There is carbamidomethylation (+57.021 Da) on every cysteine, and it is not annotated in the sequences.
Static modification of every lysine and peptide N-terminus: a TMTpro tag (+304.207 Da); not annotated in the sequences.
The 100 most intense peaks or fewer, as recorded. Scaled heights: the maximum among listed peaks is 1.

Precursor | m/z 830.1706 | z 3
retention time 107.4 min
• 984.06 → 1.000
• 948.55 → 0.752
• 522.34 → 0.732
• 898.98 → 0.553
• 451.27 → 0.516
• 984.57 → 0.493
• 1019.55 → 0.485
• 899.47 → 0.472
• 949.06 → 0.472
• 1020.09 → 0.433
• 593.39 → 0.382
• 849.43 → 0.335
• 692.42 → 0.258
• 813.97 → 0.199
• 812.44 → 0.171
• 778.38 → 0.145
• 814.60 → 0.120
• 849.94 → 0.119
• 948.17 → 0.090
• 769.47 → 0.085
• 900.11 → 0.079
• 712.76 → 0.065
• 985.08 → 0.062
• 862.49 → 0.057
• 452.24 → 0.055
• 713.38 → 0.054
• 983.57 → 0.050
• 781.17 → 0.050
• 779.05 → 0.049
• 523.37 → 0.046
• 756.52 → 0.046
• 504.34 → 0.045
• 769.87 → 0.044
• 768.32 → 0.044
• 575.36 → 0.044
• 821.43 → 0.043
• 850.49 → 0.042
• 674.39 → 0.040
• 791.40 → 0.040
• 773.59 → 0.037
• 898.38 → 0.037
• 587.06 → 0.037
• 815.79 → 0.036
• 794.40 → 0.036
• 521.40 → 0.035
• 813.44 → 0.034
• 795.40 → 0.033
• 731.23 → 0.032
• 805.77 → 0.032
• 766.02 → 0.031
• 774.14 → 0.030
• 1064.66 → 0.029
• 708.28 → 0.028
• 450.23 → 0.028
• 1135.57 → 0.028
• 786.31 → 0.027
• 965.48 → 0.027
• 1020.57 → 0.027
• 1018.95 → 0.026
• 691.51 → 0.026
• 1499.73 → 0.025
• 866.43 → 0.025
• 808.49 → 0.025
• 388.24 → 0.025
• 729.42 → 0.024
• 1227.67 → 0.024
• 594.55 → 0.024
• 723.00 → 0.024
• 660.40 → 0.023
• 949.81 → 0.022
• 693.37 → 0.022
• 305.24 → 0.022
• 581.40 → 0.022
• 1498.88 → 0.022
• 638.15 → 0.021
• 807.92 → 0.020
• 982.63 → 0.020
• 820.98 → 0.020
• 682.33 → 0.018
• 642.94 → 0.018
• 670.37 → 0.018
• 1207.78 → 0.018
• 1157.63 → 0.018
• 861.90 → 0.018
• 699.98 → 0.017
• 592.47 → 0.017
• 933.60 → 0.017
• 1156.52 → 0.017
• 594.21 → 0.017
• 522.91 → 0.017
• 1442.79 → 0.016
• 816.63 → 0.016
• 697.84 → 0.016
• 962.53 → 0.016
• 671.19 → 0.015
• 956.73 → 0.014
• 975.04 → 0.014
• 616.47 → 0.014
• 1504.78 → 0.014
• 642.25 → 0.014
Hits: {"LDLSVPQVAGSAIAAVVAAK": 0.99}
Modifications: only the fixed ones
Theoretical neutral mass: 2487.4922 Da
Error: -0.9 ppm
Matched intensity: 57%
Cleavages seen: 9 of 19
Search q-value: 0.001
Protein: Uncharacterized protein (KY5_5985, A0A291QHT3)
Protein's organism: Streptomyces formicae
Observed mass: 2487.490 Da
Order not shown by the fragments: L1-A9, G10-A12
Peak assignments: 451.27 y1, 452.24 y1 M+1, 504.34 y2-H2O, 522.34 y2, 575.36 y3-H2O, 593.39 y3, 594.21 y3 M+1, 674.39 y4-H2O, 692.42 y4, 693.37 y4 M+1, 769.47 b13-H2O++, 778.38 b13++, 791.40 y5, 813.97 b14++, 849.43 b15++, 862.49 y6, 898.98 b16++, 933.60 y7, 948.55 b17++, 984.06 b18++, 1019.55 b19++, 1227.67 b9, 1442.79 b12

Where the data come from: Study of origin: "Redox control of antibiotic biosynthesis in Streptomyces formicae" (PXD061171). This one is from Streptomyces formicae. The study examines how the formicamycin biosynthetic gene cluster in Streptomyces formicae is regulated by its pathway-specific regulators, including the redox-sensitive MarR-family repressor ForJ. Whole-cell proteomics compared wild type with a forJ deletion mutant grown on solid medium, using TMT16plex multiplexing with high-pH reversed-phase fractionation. Proteins were proteolysed with trypsin. The measurements used Orbitrap Eclipse as the mass spectrometer and CID for fragmentation. Fragment masses are of low resolution, good to about 0.5 m/z.